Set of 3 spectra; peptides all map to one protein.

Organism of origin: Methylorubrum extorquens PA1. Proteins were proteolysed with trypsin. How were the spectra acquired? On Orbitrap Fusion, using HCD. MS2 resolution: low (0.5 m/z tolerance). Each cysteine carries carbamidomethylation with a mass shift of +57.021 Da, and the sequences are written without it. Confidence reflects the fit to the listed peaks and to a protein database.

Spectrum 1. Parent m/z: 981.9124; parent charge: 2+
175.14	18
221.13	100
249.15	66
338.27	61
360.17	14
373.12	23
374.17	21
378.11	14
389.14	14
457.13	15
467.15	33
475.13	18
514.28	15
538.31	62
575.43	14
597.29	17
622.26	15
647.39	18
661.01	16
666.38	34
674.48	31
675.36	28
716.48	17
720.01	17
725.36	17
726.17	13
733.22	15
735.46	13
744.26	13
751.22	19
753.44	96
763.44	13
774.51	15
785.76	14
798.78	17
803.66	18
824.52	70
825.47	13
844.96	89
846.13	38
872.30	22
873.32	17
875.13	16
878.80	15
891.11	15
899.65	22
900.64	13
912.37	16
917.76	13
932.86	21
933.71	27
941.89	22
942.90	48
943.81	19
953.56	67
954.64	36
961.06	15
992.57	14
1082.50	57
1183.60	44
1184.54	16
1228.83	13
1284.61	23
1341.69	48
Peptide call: TFEDEGTTEEASQAEYR
Est. probability: 99%
Alternative assignments: none in contention
Explained peaks: 221.13 a2+; 753.44 y6+; 824.52 y7+; 953.56 y8+; 249.15 b2+; 538.31 y4+; 338.27 y2+; 1082.50 y9+; 1341.69 y12+; 1183.60 y10+; 954.64 y8+ isotope; 666.38 y5+; 467.15 y3+; 1284.61 y11+; 175.14 y1+; 1184.54 y10+ isotope; 622.26 b5+; 378.11 b3+; 360.17 b3-H2O+; 825.47 y7+ isotope

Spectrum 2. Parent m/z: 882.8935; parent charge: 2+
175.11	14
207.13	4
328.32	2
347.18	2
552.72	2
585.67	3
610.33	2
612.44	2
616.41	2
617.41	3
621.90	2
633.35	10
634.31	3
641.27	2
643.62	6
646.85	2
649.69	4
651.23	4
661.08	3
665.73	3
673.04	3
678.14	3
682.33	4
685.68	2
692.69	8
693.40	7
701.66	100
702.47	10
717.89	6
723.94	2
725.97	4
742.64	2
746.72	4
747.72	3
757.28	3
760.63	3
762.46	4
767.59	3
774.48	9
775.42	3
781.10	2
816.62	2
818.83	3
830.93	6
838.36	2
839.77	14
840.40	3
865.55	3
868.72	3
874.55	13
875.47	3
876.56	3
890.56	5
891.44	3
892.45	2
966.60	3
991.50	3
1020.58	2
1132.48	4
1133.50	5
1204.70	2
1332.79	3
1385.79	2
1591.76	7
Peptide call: SFEPREEGAEAQSGDR
Est. probability: 99%
Alternative assignments: none in contention
Explained peaks: 701.66 y13++; 175.11 y1+; 839.77 y15++; 633.35 y6+; 692.69 y13-H2O++; 890.56 y9+; 762.46 y7+; 1132.48 b10+; 207.13 a2+; 634.31 y6+ isotope; 617.41 b5+; 891.44 y9+ isotope; 347.18 y3+; 616.41 y6-NH3+

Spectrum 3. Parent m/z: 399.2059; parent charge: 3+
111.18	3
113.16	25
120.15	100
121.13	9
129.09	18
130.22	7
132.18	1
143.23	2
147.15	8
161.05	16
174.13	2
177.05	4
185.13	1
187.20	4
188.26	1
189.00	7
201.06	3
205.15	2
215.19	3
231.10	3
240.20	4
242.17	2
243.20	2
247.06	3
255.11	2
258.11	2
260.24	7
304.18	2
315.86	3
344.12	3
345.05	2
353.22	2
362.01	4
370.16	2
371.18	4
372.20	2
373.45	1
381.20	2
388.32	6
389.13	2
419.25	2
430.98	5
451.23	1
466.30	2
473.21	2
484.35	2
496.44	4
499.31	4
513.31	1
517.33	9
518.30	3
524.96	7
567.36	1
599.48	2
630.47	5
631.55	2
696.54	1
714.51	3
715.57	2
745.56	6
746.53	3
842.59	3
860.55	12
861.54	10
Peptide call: FGMDDLEKLK
Est. probability: 99%
Alternative assignments: none in contention
Explained peaks: 120.15 immonium F; 129.09 y1-H2O+; 860.55 y7+; 517.33 y4+; 147.15 y1+; 260.24 y2+; 524.96 y9++; 745.56 y6+; 388.32 y3+; 630.47 y5+; 430.98 y7++; 187.20 b2-H2O+; 496.44 y8++; 177.05 a2+; 746.53 y6+ isotope; 315.86 y5++; 518.30 y4+ isotope; 205.15 b2+; 631.55 y5+ isotope; 389.13 y3+ isotope

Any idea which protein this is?
Trigger factor (tig, A9W5F4).

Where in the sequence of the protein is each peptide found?
SFEPREEGAEAQSGDR (160-175), FGMDDLEKLK (268-277), TFEDEGTTEEASQAEYR (338-354).

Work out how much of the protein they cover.
The coverage comes to 43 of 478 residues, or 9%.